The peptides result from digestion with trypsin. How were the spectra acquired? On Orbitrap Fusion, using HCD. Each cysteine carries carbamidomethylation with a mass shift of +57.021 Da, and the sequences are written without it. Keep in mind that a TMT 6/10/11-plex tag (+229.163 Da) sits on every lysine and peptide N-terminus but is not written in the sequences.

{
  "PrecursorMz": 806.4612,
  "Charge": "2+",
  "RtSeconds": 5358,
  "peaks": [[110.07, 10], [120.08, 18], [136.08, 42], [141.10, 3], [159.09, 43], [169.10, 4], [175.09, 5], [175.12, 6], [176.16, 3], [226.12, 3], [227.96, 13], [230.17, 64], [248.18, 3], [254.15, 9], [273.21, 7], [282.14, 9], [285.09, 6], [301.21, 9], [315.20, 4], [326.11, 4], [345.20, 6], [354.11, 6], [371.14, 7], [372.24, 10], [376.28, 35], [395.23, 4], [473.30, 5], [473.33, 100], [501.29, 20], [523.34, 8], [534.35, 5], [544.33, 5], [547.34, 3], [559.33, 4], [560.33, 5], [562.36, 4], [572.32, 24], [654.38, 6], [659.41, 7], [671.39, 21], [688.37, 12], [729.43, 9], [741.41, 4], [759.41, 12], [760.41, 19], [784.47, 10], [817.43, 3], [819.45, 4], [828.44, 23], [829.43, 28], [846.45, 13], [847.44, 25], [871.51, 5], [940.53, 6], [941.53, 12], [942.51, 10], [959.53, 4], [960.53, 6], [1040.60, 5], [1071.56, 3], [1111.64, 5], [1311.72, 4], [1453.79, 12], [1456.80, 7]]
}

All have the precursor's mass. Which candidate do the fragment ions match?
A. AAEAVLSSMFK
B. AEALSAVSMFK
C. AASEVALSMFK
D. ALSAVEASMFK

Answer: A, AAEAVLSSMFK. Matching the b and y ions to the spectrum gives 15 for A, 9 for B, 8 for C and 7 for D.

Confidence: 99%
Peak identities: 376.28 = y1, 523.34 = y2, 654.38 = y3, 741.41 = y4, 941.53 = y6, 1040.60 = y7, 1111.64 = y8, 1311.72 = y10, 301.21 = b1, 372.24 = b2, 501.29 = b3, 572.32 = b4, 671.39 = b5, 784.47 = b6, 871.51 = b7, 940.53 = b8-H2O, 1071.56 = b9-H2O, 273.21 = a1, 473.30 = a3, 544.33 = a4, 120.08 = imm. F, 230.17 = cleaved tag